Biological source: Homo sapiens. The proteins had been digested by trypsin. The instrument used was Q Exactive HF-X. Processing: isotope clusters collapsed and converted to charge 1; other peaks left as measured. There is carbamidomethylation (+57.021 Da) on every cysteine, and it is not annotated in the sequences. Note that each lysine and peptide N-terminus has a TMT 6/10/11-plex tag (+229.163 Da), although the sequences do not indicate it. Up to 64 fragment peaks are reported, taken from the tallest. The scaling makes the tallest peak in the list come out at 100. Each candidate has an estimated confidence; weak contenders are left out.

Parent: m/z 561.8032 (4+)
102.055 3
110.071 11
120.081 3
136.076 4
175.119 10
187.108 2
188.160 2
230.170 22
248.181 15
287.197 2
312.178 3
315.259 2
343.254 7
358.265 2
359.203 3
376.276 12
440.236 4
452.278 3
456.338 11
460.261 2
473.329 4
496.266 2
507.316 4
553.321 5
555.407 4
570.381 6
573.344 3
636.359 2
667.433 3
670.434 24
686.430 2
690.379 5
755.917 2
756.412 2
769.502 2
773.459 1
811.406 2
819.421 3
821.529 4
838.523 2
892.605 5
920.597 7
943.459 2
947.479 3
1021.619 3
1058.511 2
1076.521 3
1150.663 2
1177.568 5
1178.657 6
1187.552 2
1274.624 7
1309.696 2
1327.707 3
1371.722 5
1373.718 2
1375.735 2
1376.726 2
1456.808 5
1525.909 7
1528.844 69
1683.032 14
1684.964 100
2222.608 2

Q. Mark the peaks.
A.
y1 +R 175.119
y2 +H 312.178
y3 +Q 440.236
y4 +L 553.321
y5 +H 690.379
y6 +E 819.421
y7 +Q 947.479
y8 +E 1076.521
y9 +T 1177.568
y10 +P 1274.624
b1 +I 343.254
b2 +L 456.338
b3 +V 555.407
b4 +D 670.434
b5 +V 769.502
y8-H2O 1058.511
b6-H2O 838.523
b9-H2O 1150.663
a1 315.259
imm(E) 102.055
imm(H) 110.071
cleaved tag 230.170

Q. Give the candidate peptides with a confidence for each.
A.
  ILVDVSNPTEQEHLQHR, 99%

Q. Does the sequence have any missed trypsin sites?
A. None.

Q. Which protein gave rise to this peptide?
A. Metalloreductase STEAP3 (STEAP3, Q658P3), residues 110 to 126.